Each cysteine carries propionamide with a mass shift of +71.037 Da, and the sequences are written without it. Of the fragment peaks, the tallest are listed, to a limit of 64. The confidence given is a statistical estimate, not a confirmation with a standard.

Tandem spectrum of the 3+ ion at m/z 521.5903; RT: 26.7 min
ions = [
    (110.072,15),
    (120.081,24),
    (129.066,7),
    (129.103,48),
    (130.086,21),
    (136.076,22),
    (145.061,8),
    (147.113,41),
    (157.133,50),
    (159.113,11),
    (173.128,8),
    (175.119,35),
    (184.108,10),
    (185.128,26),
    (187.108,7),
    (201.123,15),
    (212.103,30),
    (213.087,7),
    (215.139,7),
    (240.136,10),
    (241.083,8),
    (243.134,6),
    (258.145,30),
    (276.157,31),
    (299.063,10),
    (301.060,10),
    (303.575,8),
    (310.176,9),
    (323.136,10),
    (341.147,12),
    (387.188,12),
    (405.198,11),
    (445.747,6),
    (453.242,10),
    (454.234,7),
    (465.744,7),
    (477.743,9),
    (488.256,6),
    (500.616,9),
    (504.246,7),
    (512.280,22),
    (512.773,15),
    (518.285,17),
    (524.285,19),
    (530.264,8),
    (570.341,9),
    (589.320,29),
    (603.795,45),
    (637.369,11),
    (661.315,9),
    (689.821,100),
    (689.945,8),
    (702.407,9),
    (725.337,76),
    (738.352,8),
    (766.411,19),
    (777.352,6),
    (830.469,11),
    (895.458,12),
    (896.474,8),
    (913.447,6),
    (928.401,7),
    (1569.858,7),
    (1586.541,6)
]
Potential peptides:
1) LAGDFETNARPSER (99%)
Calculated monoisotopic mass: 1561.7485 Da; Mass error: +0.4 ppm; Intensity explained: 36%; Order not shown by the fragments: T7-E13
Identified fragments:
689.821 y12++
725.337 y13++
157.133 a2
603.795 y10++
175.119 y1
185.128 b2
120.081 immonium F
661.315 y11++
530.264 y9++
465.744 y8++
504.246 b5
913.447 y8-NH3

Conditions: The material is from Bos taurus. Sample details: strain: German Holstein; material: kidney cortex and medulla; medium: total mixed ration, 15% crude protein. For digestion, trypsin was used. The data come from Q Exactive HF.